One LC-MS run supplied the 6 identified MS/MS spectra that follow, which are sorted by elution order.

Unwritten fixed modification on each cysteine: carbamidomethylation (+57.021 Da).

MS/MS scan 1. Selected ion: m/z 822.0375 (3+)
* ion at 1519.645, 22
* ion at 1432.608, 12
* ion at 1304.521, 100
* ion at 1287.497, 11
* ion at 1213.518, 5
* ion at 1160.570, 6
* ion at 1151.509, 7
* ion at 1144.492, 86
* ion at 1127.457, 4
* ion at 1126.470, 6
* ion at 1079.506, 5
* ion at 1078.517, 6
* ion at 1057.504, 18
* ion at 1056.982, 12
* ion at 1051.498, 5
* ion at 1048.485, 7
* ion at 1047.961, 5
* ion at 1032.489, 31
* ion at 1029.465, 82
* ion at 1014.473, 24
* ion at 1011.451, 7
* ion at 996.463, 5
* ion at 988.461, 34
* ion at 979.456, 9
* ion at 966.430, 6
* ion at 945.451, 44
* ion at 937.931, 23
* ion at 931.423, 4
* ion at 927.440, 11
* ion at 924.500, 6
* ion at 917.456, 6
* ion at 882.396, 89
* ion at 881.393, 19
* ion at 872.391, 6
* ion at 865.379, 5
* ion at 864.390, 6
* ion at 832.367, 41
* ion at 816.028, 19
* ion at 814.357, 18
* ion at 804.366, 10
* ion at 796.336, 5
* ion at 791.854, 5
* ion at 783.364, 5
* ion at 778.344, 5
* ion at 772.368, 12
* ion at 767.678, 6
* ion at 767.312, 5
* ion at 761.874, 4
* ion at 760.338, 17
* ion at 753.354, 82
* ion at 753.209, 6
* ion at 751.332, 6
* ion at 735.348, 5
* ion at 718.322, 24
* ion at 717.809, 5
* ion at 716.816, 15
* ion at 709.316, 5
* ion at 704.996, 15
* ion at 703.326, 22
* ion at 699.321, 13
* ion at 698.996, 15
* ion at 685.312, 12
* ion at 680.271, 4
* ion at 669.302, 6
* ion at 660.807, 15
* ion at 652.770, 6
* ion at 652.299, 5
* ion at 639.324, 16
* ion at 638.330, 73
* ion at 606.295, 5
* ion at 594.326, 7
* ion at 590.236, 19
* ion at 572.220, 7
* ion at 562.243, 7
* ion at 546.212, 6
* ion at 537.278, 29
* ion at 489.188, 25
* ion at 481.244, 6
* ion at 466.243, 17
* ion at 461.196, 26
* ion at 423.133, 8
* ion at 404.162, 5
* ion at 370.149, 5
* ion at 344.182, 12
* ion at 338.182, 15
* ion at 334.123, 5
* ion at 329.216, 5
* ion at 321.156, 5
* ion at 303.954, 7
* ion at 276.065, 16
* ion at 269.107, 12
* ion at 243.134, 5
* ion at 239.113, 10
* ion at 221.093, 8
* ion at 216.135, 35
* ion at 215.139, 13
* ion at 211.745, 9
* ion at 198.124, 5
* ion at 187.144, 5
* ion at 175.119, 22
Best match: YGMHTLEISKCDFEDTAQYR - 99%
Molecular formula: C106H158N28O36S2 | Calculated mass: 2463.0835 Da | Precursor error: +2.9 ppm | Backbone bonds with an ion: 19 of 19 | Source protein: Myomesin-1 (Myom1, Q62234) | Observed mass: 2463.091 Da | Stretches of unproven order: none
Peak labels: 175.12 [y1]; 187.14 [int(TL-CO)]; 198.12 [int(SK-H2O)]; 215.14 [int(TL)]; 216.14 [int(SK)]; 221.09 [b2]; 239.11 [int(HT)]; 243.13 [int(LE)]; 269.11 [int(MH)]; 276.07 [int(CD)]; 321.16 [y2-NH3]; 334.12 [b3-H2O]; 338.18 [y2]; 344.18 [int(TLE)]; 404.16 [int(KCD)]; 423.13 [int(CDF)]; 461.20 [a4]; 466.24 [y3]; 481.24 [int(HTLE)]; 489.19 [b4]; 537.28 [y4]; 562.24 [a5]; 572.22 [b5-H2O]; 590.24 [b5]; 638.33 [y5]; 652.30 [b11-NH3^2]; 652.77 [y10^2]; 660.81 [b11^2]; 685.31 [b6-H2O]; 703.33 [b6]; 705.00 [y17^3]; 709.32 [b12-H2O^2]; 716.82 [y11^2]; 718.32 [b12^2]; 735.35 [y6-H2O]; 751.33 [y12-H2O^2]; 753.35 [y6]; 760.34 [y12^2]; 767.68 [y19^3]; 791.85 [b13^2]; 814.36 [b7-H2O]; 816.03 [prec-H2O^3]; 832.37 [b7]; 864.39 [y7-H2O]; 865.38 [y7-NH3]; 872.39 [y14-H2O^2]; 881.39 [y14^2]; 882.40 [y7]; 917.46 [a8]; 927.44 [b8-H2O]; 937.93 [y15^2]; 945.45 [b8]; 979.46 [y16-H2O^2]; 988.46 [y16^2]; 1011.45 [y8-H2O]; 1014.47 [b9-H2O]; 1029.47 [y8]; 1032.49 [b9]; 1048.49 [y17-NH3^2]; 1056.98 [y17^2]; 1126.47 [y9-H2O]; 1127.46 [y9-NH3]; 1144.49 [y9]; 1160.57 [b10]; 1287.50 [y10-NH3]; 1304.52 [y10]; 1432.61 [y11]; 1519.65 [y12]

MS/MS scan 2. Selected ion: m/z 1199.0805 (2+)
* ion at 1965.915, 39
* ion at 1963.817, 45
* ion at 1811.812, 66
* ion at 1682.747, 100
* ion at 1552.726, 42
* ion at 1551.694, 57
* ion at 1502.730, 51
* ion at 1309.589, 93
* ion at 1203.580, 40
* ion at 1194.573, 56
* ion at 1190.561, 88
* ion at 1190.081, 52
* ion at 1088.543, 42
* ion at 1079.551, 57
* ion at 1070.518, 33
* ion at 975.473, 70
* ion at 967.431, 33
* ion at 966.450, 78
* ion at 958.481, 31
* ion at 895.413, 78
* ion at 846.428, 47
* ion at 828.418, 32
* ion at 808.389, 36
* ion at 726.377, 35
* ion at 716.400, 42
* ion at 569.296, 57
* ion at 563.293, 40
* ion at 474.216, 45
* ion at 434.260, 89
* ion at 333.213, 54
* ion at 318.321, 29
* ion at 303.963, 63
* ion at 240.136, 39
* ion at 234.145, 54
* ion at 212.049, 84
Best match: EKSELKMEIDDLASNMETVSK - 99%
Molecular formula: C99H169N25O39S2 | Calculated mass: 2396.1451 Da | Precursor error: +0.6 ppm | Backbone bonds with an ion: 15 of 20 | Source protein: Myosin-4 (Myh4, Q5SX39) | Observed mass: 2396.146 Da | Stretches of unproven order: E1-K2, S3-E4, L5-K6, N15-M16, S20-K21
Peak labels: 234.15 [y2]; 240.14 [b2-H2O]; 333.21 [y3]; 434.26 [y4]; 474.22 [b4]; 563.29 [y5]; 569.30 [b5-H2O]; 808.39 [y7]; 828.42 [b7-H2O]; 846.43 [b7]; 895.41 [y8]; 966.45 [y9]; 975.47 [b8]; 1070.52 [y19^2]; 1079.55 [y10]; 1088.54 [b9]; 1190.08 [prec-H2O^2]; 1190.56 [prec-NH3^2]; 1194.57 [y11]; 1203.58 [b10]; 1309.59 [y12]; 1502.73 [b13]; 1551.69 [y14]; 1682.75 [y15]

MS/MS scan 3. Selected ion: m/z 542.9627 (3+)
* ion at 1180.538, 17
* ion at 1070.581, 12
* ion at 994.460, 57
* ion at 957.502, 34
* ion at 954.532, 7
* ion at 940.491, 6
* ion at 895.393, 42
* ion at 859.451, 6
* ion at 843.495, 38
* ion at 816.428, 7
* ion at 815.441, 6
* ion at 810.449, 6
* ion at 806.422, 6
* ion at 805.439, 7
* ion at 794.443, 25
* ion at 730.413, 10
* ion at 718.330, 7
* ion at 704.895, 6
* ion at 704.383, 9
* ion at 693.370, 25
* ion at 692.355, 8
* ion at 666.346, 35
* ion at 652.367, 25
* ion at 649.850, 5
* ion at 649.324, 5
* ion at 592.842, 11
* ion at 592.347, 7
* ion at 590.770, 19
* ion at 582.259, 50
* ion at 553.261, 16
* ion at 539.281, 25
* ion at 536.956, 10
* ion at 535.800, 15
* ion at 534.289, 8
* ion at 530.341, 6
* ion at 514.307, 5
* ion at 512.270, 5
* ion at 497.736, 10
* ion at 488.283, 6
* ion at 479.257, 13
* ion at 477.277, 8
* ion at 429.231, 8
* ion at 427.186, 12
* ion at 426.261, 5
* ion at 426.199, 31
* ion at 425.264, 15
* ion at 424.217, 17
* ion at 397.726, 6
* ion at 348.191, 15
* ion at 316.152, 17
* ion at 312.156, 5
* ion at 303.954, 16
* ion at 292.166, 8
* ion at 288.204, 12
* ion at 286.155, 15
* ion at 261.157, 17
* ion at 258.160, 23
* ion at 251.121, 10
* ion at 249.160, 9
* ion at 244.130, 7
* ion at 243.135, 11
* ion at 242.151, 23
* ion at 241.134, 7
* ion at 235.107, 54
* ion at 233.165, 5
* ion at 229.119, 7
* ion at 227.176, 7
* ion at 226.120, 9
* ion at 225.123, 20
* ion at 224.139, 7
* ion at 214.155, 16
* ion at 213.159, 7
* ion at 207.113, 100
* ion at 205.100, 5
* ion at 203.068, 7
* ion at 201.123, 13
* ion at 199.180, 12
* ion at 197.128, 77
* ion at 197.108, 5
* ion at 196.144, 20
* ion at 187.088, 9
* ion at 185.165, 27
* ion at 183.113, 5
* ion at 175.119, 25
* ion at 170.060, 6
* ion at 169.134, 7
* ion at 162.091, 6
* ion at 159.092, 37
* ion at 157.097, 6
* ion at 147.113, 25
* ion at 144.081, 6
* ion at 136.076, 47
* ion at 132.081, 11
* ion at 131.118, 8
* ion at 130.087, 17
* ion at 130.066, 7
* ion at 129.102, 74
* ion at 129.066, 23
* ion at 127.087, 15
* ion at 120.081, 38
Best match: QISDILYKLEYNK - 99%
Molecular formula: C75H119N17O23 | Calculated mass: 1625.8665 Da | Precursor error: -0.1 ppm | Backbone bonds with an ion: 11 of 12 | Source protein: Nebulin (Neb, A0A571BF58) | Observed mass: 1625.866 Da | Stretches of unproven order: Q1-I2
Peak labels: 129.10 [y1-H2O]; 130.09 [y1-NH3]; 136.08 [Imm-Y]; 147.11 [y1]; 214.16 [a2]; 224.14 [b2-H2O]; 225.12 [b2-NH3]; 242.15 [b2]; 244.13 [y2-NH3]; 261.16 [y2]; 312.16 [b3-NH3]; 316.15 [int(ISD)]; 397.73 [y6^2]; 424.22 [y3]; 426.20 [b4-H2O]; 427.19 [b4-NH3]; 479.26 [y7^2]; 534.29 [int(YKLE)]; 535.80 [y8^2]; 536.96 [prec-H2O^3]; 539.28 [b5-H2O]; 553.26 [y4]; 592.35 [y9^2]; 649.32 [y5-NH3]; 649.85 [y10^2]; 652.37 [b6-H2O]; 666.35 [y5]; 693.37 [y11^2]; 794.44 [y6]; 815.44 [b7-H2O]; 816.43 [b7-NH3]; 940.49 [y7-NH3]; 957.50 [y7]; 1070.58 [y8]

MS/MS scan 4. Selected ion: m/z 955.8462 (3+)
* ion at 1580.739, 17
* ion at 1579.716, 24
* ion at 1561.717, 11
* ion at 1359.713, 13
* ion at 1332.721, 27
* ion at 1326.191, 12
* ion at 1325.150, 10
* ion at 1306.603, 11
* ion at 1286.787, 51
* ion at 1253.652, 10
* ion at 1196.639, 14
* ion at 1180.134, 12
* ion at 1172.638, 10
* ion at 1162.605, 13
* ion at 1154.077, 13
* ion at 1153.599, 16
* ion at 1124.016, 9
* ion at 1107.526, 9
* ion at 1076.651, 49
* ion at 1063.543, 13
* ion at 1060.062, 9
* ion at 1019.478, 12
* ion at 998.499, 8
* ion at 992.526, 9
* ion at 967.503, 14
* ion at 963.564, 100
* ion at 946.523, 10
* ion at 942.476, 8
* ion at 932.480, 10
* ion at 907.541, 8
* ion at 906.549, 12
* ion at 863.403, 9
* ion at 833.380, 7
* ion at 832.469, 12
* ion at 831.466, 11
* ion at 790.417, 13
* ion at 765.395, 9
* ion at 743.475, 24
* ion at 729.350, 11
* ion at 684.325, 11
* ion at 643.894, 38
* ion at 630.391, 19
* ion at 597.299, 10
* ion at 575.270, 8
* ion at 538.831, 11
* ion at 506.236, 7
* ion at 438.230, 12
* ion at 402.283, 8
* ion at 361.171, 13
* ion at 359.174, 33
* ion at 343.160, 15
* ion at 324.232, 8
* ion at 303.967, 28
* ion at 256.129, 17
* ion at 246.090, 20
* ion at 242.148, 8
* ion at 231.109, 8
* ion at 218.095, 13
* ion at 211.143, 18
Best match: SSVSLSWGKPAYDGGSPIIGYLVEVKR - 90%
Molecular formula: C131H205N33O39 | Calculated mass: 2864.5072 Da | Precursor error: +3.3 ppm | Backbone bonds with an ion: 11 of 26 | Source protein: Titin (Ttn, A2ASS6) | Observed mass: 2864.517 Da | Stretches of unproven order: S1-S4, S6-W7, G8-K9, P10-S16, P17-I18, V23-E24, V25-R27
Peak labels: 211.14 [int(PI)]; 256.13 [b3-H2O]; 343.16 [b4-H2O]; 361.17 [b4]; 402.28 [y3]; 538.83 [y9^2]; 630.39 [y5]; 643.89 [y11^2]; 729.35 [b7-H2O]; 743.48 [y6]; 906.55 [y7]; 932.48 [b9]; 946.52 [y8-NH3]; 963.56 [y8]; 1060.06 [y20^2]; 1076.65 [y9]; 1196.64 [y22^2]; 1286.79 [y11]; 1561.72 [b16-H2O]; 1579.72 [b16]

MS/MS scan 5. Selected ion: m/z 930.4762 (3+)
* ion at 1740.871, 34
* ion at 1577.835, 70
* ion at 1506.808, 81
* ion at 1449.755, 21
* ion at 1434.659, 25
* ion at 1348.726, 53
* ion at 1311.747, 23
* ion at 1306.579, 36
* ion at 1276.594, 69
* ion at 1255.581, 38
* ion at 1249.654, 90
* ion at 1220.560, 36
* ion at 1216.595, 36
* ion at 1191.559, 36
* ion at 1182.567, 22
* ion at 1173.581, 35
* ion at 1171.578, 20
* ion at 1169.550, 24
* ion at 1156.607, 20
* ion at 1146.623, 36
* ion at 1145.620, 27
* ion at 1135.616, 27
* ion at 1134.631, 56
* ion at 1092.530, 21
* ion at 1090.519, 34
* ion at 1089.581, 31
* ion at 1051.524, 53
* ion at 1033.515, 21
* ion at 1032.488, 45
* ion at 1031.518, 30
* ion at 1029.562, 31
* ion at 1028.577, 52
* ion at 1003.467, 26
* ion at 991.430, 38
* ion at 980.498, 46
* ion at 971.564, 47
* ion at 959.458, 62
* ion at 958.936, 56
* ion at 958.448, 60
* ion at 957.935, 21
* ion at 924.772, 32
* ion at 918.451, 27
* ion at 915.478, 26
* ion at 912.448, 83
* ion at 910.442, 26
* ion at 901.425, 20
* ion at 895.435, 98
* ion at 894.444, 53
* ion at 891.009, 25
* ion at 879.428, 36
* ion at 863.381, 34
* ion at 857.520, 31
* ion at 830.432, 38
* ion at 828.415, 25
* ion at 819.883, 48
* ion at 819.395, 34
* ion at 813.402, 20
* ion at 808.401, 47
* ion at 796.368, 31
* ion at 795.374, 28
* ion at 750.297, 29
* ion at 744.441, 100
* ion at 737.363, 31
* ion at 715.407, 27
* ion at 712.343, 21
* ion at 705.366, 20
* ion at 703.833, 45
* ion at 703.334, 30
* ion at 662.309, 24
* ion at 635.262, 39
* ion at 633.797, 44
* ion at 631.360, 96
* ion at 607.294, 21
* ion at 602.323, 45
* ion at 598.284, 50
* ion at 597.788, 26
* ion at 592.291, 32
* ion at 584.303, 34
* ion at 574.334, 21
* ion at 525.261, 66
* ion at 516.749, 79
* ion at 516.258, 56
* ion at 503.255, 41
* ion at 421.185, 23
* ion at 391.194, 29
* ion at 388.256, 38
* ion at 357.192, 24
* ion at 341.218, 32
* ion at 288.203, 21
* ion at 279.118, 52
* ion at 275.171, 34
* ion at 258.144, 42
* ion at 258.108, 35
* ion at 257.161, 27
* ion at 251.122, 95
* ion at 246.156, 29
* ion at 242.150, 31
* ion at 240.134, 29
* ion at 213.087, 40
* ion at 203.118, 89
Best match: QEAHFSLVHYAGTVDYNILGWLQK - 99%
Molecular formula: C130H189N33O36 | Calculated mass: 2788.3973 Da | Precursor error: +3.4 ppm | Backbone bonds with an ion: 16 of 23 | Source protein: Myosin-7 (Myh7, Q91Z83) | Observed mass: 2788.407 Da | Stretches of unproven order: Q1-E2, A3-V8, Q23-K24
Peak labels: 242.15 [int(LQ)]; 257.16 [y2-H2O]; 258.11 [b2]; 258.14 [y2-NH3]; 275.17 [y2]; 341.22 [int(NIL)]; 357.19 [int(LGW)]; 388.26 [y3]; 391.19 [int(YNI)]; 516.26 [b9-H2O^2]; 516.75 [b9-NH3^2]; 525.26 [b9^2]; 574.33 [y4]; 597.79 [b10-H2O^2]; 598.28 [b10-NH3^2]; 631.36 [y5]; 633.80 [b11-NH3^2]; 662.31 [b12-NH3^2]; 712.34 [b13-H2O^2]; 744.44 [y6]; 795.37 [b7-H2O]; 796.37 [b7-NH3]; 819.40 [b15-H2O^2]; 819.88 [b15-NH3^2]; 857.52 [y7]; 894.44 [b8-H2O]; 895.44 [b8-NH3]; 901.43 [b16-NH3^2]; 912.45 [b8]; 957.94 [b17-H2O^2]; 958.45 [b17-NH3^2]; 971.56 [y8]; 980.50 [y17-NH3^2]; 1031.52 [b9-H2O]; 1032.49 [b9-NH3]; 1134.63 [y9]; 1249.65 [y10]; 1348.73 [y11]; 1449.76 [y12]; 1506.81 [y13]; 1577.84 [y14]; 1740.87 [y15]

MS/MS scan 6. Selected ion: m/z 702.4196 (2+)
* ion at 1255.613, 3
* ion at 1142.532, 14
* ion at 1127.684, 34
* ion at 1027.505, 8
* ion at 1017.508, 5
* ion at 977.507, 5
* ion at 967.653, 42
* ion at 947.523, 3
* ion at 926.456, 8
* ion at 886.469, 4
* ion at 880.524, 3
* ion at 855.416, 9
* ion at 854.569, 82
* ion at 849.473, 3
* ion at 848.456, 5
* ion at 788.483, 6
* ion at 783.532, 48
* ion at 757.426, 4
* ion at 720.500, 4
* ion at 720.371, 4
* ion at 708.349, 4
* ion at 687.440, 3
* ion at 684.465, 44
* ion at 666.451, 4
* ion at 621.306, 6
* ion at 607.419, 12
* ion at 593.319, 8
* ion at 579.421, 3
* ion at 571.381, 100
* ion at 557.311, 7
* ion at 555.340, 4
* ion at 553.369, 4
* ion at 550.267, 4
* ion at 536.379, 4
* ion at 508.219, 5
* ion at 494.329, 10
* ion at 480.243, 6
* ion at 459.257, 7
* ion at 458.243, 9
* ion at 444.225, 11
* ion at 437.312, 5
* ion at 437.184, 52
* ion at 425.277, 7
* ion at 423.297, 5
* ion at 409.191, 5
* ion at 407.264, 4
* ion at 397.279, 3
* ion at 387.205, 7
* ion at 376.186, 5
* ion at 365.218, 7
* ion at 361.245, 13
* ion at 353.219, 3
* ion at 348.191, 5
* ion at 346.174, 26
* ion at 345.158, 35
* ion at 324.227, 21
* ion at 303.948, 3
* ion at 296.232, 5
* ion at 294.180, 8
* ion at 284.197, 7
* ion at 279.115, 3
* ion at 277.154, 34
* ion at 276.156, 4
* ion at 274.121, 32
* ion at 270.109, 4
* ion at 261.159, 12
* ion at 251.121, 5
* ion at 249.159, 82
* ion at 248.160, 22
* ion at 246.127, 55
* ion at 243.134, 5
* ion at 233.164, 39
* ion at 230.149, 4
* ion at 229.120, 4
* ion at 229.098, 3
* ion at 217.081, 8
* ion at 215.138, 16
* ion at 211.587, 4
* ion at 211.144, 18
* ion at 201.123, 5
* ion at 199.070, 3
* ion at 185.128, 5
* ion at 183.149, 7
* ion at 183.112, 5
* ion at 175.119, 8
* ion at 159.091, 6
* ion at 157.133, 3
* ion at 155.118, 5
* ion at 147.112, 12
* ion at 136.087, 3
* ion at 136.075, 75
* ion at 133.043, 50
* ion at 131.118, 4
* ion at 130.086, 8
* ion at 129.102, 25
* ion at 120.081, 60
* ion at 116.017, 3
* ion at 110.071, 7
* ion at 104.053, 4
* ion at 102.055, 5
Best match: YLCLAVLPLITK - 99%
Molecular formula: C67H114N14O16S | Calculated mass: 1402.8258 Da | Precursor error: -0.8 ppm | Backbone bonds with an ion: 9 of 11 | Source protein: Ryanodine receptor 1 (Ryr1, E9PZQ0) | Observed mass: 1402.825 Da | Stretches of unproven order: Y1-L2, P8-L9
Peak labels: 129.10 [y1-H2O]; 130.09 [y1-NH3]; 133.04 [Imm-C(cam)]; 136.08 [Imm-Y]; 147.11 [y1]; 157.13 [int(LA-CO)]; 183.15 [int(LP-CO)]; 185.13 [int(LA)]; 211.14 [int(LP)]; 215.14 [int(IT)]; 230.15 [y2-H2O]; 246.13 [int(LC-CO)]; 248.16 [y2]; 249.16 [a2]; 274.12 [int(LC)]; 277.15 [b2]; 284.20 [int(LAV)]; 324.23 [int(LPL)]; 345.16 [int(CLA)]; 361.25 [y3]; 387.21 [int(LCL)]; 397.28 [int(LAVL)]; 409.19 [a3]; 423.30 [int(VLPL)]; 425.28 [int(PLIT)]; 437.18 [b3]; 437.31 [int(LPLI)]; 444.23 [int(CLAV)]; 458.24 [int(LCLA)]; 550.27 [b4]; 553.37 [y5-H2O]; 555.34 [y10-H2O^2]; 571.38 [y5]; 621.31 [b5]; 666.45 [y6-H2O]; 684.47 [y6]; 720.37 [b6]; 783.53 [y7]; 854.57 [y8]; 967.65 [y9]; 1127.68 [y10]

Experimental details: Sample: Mus musculus. For digestion, trypsin was used. Spectra from Q Exactive HF, fragmentation method HCD.